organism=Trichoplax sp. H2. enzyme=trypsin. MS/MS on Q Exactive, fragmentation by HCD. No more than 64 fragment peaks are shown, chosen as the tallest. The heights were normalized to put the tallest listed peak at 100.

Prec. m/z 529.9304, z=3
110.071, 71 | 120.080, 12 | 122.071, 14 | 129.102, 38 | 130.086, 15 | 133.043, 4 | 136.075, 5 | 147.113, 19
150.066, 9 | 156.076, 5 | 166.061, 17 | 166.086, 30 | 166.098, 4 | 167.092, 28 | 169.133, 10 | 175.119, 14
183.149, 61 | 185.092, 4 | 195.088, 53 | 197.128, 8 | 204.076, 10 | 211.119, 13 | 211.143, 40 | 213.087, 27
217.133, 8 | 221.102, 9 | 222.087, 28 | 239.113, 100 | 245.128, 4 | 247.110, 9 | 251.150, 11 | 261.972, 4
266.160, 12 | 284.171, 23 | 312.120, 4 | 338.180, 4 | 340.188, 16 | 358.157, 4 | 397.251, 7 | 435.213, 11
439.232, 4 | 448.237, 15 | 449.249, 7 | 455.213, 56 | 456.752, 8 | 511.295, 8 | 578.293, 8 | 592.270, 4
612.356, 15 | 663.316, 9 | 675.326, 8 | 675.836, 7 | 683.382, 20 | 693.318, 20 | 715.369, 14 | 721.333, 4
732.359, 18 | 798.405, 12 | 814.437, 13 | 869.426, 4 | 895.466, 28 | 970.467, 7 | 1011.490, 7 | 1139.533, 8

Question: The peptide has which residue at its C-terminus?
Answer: Lysine (K)

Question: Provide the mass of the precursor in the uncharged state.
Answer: 1586.769 Da, obtained as 3 × (m/z − 1.00728).

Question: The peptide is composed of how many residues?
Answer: Residue count: 14.

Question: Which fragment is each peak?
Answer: 147.113 [y1] | 284.171 [y2] | 397.251 [y3] | 511.295 [y4] | 612.356 [y5] | 683.382 [y6] | 798.405 [y7] | 895.466 [y8] | 448.237 [y8^2+] | 1139.533 [y10] | 675.326 [y12^2+] | 239.113 [b2] | 449.249 [b4] | 578.293 [b5] | 693.318 [b6] | 721.333 [b13^2+] | 129.102 [y1-H2O] | 130.086 [y1-NH3] | 266.160 [y2-H2O] | 439.232 [y8-H2O^2+] | 221.102 [b2-H2O] | 211.119 [a2] | 340.188 [int PLE] | 455.213 [int PLED] | 110.071 [imm(H)]

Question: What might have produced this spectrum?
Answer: THPLEDPDATNLHK
Match confidence: very strong, 99%

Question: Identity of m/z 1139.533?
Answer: That peak, m/z 1139.533, is y10: the last 10 residues (EDPDATNLHK), charge 1+.